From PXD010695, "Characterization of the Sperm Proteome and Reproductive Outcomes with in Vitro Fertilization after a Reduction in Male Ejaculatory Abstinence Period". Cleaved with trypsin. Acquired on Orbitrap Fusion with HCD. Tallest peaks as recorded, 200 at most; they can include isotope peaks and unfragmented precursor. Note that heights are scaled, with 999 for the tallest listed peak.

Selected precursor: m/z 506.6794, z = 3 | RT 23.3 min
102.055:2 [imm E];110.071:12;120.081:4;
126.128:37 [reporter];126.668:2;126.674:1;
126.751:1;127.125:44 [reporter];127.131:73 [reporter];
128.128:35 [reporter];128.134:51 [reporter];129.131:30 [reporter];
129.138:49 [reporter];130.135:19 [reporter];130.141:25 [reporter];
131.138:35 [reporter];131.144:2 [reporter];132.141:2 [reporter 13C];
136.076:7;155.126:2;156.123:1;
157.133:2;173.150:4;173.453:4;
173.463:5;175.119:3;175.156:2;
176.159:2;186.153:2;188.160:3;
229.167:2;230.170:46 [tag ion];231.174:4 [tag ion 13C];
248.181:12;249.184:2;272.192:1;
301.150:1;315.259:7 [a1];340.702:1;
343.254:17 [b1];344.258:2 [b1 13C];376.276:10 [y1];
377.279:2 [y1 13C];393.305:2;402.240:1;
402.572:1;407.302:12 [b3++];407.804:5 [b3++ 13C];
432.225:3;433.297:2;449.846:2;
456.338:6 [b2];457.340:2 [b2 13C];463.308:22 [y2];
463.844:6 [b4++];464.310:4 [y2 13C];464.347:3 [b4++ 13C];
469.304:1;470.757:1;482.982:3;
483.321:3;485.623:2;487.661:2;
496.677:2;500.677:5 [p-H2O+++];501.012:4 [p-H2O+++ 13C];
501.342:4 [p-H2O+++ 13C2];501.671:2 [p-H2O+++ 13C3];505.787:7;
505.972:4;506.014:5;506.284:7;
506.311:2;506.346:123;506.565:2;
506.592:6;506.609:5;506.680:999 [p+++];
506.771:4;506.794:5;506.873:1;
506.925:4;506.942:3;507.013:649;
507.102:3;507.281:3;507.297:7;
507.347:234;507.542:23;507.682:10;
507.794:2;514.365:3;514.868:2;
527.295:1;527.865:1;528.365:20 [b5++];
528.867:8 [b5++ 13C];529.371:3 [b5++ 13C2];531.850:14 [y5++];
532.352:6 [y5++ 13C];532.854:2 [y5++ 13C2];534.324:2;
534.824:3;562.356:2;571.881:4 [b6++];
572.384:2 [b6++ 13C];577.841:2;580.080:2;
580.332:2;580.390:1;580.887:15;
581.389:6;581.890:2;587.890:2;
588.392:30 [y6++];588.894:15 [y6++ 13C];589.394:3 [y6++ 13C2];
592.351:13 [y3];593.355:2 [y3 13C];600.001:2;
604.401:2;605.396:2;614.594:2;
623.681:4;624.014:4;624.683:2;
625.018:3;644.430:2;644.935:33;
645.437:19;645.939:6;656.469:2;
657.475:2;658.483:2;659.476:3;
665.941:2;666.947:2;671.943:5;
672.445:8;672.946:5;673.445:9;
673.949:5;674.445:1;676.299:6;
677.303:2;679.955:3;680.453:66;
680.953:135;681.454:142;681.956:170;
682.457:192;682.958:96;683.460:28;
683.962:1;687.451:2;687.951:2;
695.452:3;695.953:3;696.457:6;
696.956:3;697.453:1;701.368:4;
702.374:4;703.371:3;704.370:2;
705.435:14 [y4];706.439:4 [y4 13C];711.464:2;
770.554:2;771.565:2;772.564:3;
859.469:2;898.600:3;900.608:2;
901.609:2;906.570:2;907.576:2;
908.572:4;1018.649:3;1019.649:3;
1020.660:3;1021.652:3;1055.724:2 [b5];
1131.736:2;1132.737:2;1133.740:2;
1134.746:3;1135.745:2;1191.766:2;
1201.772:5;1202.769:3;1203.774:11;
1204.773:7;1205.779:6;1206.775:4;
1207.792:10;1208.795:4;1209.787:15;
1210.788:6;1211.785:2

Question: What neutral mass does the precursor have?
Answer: 1517.016 Da, found by subtracting 1.00728 from the m/z and multiplying the difference by 3.

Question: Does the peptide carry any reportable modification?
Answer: Reportable modification: yes; a TMT 6/10/11-plex tag on the N-terminus, a TMT 6/10/11-plex tag on K3 and a TMT 6/10/11-plex tag on K7.

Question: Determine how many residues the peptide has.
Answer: Length: 7 residues.

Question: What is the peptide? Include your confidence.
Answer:
1) (+229.16)-LLK(+229.16)LESK(+229.16)	confident, 98%

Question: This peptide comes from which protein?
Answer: Dynein axonemal heavy chain 8 (DNAH8, Q96JB1), residues 629 to 635 (not unique: other genes encoding it, 1).

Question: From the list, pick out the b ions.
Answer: b1, b2, b3, b4, b5 and b6.